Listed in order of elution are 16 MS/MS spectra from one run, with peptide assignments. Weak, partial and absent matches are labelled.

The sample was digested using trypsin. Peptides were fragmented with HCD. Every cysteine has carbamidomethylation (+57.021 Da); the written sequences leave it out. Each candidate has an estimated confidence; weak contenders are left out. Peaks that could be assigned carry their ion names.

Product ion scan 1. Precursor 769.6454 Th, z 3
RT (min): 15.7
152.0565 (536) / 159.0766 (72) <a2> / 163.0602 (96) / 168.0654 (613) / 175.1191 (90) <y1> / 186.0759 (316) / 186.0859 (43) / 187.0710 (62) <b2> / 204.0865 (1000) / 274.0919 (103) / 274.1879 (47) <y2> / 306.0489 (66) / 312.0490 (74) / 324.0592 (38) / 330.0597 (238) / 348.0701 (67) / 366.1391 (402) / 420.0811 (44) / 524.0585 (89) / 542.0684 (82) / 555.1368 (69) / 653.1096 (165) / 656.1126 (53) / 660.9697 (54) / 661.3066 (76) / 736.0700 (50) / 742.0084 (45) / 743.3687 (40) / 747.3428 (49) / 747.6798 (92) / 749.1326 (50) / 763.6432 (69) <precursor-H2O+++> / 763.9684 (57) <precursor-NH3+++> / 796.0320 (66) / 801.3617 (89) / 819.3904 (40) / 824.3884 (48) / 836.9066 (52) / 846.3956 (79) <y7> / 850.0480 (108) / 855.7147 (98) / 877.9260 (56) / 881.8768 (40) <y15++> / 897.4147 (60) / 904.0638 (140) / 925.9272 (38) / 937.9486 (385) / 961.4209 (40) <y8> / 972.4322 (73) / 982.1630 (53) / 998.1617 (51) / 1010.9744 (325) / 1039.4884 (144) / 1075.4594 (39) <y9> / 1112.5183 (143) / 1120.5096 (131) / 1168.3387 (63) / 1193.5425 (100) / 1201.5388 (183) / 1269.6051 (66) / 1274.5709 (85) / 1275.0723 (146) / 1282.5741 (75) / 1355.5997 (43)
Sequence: GENDENTDDKNNDGEEQEVR
How sure: strong
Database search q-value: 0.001
Stretches of unproven order: G1-E2, N3-E5, N6-N11, G14-E18

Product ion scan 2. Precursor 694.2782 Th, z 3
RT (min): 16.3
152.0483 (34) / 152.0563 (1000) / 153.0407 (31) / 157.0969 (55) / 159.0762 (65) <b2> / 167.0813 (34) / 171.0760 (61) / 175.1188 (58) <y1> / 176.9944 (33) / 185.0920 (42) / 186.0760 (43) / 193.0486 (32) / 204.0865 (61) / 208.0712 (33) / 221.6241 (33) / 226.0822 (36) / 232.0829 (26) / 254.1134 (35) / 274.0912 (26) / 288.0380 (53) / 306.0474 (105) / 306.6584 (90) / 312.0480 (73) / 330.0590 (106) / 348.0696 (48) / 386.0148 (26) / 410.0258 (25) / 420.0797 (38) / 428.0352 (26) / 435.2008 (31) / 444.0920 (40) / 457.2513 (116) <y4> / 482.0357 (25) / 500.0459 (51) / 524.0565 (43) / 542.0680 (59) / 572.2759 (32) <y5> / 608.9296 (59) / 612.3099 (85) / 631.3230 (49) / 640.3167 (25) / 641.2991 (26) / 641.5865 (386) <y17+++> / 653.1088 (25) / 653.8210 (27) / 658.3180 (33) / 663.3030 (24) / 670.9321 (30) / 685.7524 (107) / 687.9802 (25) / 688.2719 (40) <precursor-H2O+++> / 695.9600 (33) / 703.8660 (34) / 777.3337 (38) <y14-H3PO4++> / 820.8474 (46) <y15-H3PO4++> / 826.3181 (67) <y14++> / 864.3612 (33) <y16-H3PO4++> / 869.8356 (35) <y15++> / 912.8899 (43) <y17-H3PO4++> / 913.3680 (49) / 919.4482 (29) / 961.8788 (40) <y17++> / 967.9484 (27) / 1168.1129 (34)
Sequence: ASPSSPGRQDS[Phospho]DEDDGPQR
How sure: moderate

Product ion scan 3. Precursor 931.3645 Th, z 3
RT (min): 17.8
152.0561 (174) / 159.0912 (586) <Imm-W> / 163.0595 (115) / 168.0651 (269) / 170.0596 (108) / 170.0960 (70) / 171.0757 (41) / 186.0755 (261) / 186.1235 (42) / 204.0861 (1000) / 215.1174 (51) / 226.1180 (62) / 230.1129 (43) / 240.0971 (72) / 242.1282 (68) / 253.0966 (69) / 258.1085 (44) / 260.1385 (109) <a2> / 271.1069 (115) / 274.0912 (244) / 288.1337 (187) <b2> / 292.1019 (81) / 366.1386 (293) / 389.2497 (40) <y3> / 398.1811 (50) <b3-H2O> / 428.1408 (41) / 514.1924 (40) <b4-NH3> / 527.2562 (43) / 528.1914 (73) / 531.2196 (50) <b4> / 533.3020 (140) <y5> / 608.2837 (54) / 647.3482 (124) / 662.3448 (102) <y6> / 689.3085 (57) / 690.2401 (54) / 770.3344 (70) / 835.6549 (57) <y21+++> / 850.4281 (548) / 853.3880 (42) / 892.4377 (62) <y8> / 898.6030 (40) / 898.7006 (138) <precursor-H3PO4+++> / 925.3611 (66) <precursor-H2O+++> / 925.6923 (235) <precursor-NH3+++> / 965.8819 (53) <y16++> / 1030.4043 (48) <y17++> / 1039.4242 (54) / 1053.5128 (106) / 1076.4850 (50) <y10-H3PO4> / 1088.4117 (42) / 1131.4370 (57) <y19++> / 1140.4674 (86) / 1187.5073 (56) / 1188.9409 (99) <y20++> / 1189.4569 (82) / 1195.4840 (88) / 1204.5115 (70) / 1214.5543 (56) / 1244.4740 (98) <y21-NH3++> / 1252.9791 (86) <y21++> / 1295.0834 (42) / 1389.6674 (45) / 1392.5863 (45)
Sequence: WTQDSDENEQEQQS[Phospho]DTEEGSNKK
How sure: strong
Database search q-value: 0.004
Stretches of unproven order: W1-T2, S5-D6, N8-D15, T16-E17, G19-S20, N21-K23

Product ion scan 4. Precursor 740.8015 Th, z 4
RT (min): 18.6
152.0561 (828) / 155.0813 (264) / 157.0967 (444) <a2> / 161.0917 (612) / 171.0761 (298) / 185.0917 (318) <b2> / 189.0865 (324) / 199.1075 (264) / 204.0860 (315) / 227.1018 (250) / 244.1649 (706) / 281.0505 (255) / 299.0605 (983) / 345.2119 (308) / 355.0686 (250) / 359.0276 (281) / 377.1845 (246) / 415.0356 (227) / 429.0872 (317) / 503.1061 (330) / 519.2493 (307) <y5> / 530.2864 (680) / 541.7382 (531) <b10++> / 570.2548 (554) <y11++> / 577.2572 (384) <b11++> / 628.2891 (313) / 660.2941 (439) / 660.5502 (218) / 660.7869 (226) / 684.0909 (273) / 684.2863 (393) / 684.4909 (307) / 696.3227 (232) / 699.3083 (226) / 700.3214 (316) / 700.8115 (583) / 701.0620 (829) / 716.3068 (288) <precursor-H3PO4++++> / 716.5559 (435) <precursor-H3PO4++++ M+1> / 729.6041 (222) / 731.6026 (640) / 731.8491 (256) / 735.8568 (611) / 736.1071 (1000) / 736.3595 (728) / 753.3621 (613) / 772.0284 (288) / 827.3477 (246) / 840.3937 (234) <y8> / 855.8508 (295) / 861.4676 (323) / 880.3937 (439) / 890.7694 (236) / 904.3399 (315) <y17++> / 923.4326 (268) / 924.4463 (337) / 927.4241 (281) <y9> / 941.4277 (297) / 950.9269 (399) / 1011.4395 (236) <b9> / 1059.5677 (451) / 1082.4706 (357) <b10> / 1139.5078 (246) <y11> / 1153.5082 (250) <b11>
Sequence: SPEGPREEEAAGGEEES[Phospho]PDSSPHGEASR
How sure: moderate

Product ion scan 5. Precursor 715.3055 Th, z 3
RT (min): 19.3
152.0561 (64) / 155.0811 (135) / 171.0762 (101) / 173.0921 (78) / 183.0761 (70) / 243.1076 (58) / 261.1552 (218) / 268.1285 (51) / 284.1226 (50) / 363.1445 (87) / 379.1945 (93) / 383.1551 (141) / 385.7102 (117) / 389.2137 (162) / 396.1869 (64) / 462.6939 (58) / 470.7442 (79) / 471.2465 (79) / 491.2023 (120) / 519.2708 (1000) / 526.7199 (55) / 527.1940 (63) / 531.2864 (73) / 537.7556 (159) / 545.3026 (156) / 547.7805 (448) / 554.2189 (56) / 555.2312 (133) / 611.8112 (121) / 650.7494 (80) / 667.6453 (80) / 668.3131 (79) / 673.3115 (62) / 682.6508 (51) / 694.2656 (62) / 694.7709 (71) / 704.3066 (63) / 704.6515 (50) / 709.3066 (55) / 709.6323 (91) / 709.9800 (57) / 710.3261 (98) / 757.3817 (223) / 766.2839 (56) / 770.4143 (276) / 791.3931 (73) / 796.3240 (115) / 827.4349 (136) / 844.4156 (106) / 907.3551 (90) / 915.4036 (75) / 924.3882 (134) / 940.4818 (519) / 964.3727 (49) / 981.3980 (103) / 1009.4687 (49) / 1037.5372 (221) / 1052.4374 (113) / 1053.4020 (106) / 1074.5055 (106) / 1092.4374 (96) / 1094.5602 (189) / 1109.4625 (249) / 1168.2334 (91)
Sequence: unassigned

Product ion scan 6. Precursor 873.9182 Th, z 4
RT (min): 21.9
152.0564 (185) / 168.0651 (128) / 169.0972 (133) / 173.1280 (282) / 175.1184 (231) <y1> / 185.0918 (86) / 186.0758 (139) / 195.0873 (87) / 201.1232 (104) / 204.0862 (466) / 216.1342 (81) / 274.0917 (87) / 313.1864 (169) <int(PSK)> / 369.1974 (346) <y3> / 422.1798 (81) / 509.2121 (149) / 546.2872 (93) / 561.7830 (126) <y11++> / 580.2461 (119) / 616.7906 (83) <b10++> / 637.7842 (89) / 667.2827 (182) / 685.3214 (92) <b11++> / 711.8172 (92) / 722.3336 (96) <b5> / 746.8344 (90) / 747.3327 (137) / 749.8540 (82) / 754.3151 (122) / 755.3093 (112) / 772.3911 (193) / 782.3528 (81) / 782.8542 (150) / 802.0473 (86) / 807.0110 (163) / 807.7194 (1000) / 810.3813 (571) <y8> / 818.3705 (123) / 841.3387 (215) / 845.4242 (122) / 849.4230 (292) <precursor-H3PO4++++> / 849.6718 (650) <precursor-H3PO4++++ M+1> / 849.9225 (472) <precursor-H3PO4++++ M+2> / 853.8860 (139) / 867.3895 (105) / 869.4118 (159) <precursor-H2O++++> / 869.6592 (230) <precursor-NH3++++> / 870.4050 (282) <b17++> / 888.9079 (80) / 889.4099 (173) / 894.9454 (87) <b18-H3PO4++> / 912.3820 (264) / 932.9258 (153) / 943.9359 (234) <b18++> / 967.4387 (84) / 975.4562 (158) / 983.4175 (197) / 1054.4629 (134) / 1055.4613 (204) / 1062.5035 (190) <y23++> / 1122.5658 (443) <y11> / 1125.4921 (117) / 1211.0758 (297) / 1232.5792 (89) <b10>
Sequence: RRS[Phospho]LEPAENVHGAGGGAFPASQTPSKPASADGHR
How sure: moderate

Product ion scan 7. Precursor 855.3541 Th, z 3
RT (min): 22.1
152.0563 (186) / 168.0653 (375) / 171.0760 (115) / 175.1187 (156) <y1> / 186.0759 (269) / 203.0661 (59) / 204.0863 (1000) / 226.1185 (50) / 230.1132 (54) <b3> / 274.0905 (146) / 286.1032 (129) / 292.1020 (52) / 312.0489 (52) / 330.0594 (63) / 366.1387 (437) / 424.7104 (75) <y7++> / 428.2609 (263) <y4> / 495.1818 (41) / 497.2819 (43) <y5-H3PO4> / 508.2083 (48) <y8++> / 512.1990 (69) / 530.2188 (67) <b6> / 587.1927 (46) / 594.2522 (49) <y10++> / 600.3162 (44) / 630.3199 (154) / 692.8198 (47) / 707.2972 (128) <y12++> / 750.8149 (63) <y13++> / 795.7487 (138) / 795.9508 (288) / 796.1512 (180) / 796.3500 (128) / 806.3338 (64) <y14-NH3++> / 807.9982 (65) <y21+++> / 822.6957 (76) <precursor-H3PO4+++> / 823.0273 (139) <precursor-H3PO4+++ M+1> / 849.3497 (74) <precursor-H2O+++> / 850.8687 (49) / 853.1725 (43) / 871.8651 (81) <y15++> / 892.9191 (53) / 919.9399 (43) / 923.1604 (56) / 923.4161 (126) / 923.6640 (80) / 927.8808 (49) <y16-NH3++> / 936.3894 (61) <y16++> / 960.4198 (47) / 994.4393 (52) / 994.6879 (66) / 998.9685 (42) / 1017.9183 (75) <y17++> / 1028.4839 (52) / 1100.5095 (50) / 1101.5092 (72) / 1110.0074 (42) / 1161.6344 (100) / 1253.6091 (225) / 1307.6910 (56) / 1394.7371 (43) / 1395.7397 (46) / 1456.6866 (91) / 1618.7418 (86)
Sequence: AASDGQYENQSPEATS[Phospho]PRS[Phospho]PGVR
How sure: strong
Stretches of unproven order: D4-Q6, N9-Q10, P12-E13, A14-T15, P17-S19, P20-V22

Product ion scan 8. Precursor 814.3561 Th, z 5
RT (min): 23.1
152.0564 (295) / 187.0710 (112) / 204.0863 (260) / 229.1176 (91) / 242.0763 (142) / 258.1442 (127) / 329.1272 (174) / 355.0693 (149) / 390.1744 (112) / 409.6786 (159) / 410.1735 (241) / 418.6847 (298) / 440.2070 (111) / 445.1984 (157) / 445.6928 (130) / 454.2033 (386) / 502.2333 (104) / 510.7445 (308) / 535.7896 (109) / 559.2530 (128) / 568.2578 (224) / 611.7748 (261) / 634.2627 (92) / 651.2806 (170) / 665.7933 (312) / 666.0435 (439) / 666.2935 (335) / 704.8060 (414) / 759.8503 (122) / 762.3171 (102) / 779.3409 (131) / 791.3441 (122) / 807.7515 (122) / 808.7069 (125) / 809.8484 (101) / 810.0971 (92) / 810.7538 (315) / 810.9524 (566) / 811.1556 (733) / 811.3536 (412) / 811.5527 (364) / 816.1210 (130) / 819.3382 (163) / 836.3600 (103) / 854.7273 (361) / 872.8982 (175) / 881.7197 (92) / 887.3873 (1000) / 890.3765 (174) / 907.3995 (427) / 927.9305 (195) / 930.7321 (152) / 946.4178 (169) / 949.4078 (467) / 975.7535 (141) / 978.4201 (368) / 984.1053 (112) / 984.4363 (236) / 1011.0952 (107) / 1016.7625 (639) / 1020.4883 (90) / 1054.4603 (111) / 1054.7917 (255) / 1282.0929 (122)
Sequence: none found

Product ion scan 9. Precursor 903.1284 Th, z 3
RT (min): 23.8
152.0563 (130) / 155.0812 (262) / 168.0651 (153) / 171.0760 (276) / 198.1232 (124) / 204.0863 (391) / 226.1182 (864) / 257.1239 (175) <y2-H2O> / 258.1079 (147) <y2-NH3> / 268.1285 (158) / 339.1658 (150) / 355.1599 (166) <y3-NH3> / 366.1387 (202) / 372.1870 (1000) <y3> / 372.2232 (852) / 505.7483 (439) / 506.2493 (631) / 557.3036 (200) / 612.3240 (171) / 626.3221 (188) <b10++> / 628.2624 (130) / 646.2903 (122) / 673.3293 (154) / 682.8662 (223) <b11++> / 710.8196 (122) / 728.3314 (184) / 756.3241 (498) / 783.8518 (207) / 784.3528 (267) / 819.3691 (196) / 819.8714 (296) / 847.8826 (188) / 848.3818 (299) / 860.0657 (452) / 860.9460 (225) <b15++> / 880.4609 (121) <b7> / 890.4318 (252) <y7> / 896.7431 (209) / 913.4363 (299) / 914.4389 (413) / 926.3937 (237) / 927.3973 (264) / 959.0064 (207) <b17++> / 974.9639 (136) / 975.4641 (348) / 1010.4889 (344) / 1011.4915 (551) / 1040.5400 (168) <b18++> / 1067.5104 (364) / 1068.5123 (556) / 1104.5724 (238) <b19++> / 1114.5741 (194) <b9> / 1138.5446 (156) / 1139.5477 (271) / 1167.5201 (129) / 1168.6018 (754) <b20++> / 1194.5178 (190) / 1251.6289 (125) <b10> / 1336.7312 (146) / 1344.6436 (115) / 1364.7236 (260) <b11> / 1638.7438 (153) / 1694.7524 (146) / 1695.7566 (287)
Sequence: RPLEQQQPHHIPTSAPVYQQPQQ
How sure: strong
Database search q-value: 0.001
Stretches of unproven order: R1-Q7, P8-H9, P12-A15, P21-Q23

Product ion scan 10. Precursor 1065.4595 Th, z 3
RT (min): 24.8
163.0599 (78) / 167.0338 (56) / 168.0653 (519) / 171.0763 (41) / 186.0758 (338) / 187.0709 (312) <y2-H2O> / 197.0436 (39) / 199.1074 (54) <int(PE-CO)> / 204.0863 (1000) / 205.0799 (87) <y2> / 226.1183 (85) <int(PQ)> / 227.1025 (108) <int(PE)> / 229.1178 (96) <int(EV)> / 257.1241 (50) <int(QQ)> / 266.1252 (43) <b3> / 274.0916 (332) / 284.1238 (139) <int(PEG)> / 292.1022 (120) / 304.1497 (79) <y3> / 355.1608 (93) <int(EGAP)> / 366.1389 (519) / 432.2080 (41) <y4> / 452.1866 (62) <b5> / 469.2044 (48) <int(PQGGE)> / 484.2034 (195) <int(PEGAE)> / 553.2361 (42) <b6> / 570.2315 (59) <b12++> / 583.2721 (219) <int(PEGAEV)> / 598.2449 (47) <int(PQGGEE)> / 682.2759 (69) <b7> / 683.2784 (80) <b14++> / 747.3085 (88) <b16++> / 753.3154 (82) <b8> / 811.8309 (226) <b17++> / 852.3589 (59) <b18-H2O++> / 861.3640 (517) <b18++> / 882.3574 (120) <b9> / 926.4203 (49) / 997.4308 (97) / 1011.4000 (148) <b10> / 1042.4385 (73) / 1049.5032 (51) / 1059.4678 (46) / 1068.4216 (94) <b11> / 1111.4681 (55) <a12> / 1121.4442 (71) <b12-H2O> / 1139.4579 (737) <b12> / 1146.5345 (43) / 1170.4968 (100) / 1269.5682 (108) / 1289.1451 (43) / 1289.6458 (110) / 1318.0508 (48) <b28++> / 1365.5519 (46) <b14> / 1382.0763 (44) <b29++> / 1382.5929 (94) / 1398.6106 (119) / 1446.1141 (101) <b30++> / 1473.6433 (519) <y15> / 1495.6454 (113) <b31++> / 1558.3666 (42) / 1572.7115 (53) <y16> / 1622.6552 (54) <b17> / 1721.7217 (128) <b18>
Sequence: GAHGETEAEEGAPEGAEVPQGGEETSGAQQVEG
How sure: very strong
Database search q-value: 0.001
Stretches of unproven order: G1-H3, G4-E5, P13-E14, G15-A16, P19-A28, E32-G33

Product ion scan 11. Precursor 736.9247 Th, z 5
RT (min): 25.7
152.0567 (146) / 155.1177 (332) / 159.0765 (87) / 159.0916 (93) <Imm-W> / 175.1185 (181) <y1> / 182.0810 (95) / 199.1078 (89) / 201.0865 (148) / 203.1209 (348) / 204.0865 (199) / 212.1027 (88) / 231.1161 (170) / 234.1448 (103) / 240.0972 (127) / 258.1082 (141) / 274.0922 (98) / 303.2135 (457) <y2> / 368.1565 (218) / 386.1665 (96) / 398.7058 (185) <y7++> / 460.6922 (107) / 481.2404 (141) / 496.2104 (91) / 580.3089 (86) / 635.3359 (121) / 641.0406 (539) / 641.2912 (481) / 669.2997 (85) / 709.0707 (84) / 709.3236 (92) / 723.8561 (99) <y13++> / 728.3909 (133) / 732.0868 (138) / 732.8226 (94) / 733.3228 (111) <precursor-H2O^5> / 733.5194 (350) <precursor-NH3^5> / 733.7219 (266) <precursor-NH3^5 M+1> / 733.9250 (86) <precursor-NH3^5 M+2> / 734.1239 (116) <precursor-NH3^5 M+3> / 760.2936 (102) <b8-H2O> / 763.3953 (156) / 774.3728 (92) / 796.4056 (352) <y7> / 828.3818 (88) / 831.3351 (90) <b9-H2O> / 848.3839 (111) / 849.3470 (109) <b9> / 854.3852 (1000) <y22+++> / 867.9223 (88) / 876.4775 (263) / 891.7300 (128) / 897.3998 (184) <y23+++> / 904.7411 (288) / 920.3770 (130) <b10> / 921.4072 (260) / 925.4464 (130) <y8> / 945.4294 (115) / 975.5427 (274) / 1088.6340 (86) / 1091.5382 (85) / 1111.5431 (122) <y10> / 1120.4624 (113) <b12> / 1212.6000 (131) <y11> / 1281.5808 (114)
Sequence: MGTESQGSAAAEPEDDSFHWTPHTSVEPGHSDKR
How sure: strong
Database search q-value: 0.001
Stretches of unproven order: M1-A9, P13-T21, P22-H23, S25-V26, P28-D32

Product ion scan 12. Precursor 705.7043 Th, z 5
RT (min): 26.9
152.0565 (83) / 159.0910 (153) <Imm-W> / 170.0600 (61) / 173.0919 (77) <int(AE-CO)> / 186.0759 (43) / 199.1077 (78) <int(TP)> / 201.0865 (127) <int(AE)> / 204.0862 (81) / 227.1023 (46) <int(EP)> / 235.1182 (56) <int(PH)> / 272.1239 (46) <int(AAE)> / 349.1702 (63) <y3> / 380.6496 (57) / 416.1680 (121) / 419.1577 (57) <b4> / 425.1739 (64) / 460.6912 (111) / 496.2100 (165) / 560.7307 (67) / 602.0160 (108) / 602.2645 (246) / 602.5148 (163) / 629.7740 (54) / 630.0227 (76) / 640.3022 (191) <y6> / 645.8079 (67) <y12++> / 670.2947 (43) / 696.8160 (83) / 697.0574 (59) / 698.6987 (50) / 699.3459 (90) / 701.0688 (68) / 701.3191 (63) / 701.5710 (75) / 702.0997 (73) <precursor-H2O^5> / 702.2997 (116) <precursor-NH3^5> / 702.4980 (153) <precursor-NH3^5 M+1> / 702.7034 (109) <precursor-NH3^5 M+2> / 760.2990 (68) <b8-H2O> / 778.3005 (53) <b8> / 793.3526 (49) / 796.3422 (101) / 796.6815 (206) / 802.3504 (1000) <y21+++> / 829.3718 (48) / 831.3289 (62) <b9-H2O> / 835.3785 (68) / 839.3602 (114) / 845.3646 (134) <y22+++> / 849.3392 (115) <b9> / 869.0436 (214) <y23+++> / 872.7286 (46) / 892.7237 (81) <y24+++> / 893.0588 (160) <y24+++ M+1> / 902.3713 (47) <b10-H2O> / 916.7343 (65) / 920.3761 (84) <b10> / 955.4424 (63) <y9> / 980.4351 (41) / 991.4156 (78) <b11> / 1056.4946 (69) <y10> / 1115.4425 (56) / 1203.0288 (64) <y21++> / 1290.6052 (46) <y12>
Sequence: MGTESQGSAAAEPEDDSFHWTPHTSVEPGHSDK
How sure: strong
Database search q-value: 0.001
Stretches of unproven order: M1-E4, S5-S8, P13-T21, P22-H23, S25-E27, P28-H30, S31-K33

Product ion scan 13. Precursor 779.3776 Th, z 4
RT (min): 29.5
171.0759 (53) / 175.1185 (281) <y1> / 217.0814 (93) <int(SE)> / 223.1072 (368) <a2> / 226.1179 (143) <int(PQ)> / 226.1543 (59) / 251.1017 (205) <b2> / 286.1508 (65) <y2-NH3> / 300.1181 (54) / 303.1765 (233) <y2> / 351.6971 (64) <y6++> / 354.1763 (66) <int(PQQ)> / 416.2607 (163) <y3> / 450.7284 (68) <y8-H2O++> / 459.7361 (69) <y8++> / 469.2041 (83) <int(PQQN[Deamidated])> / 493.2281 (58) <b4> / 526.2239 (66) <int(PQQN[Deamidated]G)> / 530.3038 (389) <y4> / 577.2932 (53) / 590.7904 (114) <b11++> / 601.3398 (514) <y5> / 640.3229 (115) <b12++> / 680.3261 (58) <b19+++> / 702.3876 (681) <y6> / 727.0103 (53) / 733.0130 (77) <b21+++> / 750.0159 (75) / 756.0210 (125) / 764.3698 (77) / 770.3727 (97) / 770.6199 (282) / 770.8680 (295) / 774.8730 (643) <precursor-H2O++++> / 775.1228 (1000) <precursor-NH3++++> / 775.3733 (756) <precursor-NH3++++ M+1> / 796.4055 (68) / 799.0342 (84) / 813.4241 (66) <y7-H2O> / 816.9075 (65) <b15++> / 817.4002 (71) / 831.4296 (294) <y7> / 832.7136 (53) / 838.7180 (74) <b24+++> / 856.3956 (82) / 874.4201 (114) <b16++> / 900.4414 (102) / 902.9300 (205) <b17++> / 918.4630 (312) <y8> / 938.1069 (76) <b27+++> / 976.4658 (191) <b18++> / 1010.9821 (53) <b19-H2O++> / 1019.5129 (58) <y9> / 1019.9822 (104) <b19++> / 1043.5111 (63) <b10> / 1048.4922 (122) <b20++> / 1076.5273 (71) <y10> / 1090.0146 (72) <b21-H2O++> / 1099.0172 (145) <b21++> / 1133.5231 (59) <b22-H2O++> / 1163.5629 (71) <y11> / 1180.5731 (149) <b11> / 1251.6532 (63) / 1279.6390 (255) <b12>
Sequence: SYIEVSHGLGHVPQQN[Deamidated]GFSGTSETANIQR
How sure: strong
Stretches of unproven order: S1-Y2, I3-E4, V5-G10, P13-Q15

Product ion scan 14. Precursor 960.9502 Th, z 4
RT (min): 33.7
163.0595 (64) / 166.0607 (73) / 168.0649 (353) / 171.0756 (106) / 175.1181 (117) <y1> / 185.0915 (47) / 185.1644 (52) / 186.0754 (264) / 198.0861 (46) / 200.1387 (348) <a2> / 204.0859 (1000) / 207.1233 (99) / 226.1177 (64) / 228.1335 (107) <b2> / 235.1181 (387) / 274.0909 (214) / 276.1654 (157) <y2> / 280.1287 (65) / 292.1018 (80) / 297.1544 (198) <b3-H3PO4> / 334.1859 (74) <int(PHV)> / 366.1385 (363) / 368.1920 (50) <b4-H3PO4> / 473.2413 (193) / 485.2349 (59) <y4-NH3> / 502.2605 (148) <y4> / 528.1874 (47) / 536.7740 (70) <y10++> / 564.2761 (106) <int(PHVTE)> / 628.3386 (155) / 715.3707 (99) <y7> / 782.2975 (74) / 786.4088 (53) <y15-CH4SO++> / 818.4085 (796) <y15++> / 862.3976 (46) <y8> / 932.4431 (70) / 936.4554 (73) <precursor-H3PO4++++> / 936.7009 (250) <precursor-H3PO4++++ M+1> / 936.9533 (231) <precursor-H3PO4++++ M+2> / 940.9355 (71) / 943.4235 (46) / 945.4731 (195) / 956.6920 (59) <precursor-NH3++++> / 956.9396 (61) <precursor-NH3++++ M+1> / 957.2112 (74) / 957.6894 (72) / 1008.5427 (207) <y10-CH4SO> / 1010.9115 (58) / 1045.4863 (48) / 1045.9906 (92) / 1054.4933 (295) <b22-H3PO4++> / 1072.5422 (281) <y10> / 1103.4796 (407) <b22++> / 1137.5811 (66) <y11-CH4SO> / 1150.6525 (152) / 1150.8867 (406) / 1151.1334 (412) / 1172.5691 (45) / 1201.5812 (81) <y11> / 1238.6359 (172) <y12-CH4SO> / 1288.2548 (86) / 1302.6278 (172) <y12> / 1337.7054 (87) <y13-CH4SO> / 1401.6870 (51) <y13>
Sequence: NIS[Phospho]AGSLGSLLGHHHGQGAESDPHVTEPLM[Oxidation]GGVPETR
How sure: weak
Next best: NISAGS[Phospho]LGSLLGHHHGQGAESDPHVTEPLM[Oxidation]GGVPETR (very weak); NISAGSLGS[Phospho]LLGHHHGQGAESDPHVTEPLM[Oxidation]GGVPETR (very weak); NISAGSLGSLLGHHHGQGAES[Phospho]DPHVTEPLM[Oxidation]GGVPETR (very weak)

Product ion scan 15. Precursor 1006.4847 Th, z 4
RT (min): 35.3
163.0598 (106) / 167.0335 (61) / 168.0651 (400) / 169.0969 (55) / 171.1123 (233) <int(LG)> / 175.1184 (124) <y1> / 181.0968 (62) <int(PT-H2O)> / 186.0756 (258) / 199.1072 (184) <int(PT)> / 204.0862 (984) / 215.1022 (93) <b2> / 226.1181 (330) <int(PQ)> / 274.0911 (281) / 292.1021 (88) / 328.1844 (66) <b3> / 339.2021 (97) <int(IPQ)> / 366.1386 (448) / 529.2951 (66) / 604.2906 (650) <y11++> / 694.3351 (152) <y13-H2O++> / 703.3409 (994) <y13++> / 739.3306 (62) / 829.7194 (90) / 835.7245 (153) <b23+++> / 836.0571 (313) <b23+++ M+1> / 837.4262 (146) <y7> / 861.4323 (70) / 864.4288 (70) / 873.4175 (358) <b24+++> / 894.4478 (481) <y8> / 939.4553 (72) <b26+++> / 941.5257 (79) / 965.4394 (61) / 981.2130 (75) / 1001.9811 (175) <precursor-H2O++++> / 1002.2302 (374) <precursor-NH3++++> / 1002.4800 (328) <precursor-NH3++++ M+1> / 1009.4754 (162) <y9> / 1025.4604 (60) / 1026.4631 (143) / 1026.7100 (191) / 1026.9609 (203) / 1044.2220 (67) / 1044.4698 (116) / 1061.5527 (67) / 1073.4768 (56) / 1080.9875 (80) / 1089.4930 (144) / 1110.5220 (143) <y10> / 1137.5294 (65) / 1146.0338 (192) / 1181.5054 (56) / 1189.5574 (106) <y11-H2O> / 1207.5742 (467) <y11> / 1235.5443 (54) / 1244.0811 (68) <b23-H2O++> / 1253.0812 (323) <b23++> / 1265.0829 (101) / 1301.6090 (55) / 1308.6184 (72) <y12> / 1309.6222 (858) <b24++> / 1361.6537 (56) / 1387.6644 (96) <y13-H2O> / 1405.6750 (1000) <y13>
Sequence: VDIPQLGVSDKENNSAHNEQNSQIPTPTDGPSFTVMR
How sure: strong
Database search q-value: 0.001
Stretches of unproven order: V1-D2, P4-Q23, P31-M36

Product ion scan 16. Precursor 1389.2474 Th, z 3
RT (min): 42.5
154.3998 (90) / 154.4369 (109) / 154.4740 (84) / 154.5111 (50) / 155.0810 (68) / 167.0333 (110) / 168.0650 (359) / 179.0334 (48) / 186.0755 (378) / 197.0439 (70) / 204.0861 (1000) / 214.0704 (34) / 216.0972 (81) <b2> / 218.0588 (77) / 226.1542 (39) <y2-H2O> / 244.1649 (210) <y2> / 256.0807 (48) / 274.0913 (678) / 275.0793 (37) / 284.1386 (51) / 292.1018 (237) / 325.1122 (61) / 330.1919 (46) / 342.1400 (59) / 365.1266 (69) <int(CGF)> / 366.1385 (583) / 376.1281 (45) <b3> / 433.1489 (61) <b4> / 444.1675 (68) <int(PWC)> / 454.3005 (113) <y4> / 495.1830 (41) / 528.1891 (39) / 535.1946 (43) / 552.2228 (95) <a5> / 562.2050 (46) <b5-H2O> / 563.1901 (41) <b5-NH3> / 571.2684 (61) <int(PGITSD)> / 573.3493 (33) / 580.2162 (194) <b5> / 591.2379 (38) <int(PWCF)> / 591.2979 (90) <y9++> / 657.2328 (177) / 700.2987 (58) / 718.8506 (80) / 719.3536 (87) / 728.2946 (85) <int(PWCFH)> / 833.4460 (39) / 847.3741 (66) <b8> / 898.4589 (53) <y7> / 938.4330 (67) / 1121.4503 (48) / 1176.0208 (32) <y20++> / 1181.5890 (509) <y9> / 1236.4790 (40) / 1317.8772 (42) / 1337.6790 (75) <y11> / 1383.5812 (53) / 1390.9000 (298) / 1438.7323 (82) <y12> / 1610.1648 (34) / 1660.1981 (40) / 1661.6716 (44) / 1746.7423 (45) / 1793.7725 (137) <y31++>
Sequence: TNCGFPGITSDQCFDN[Deamidated]GCCFDSSVTGVPWCFHPLPK
How sure: moderate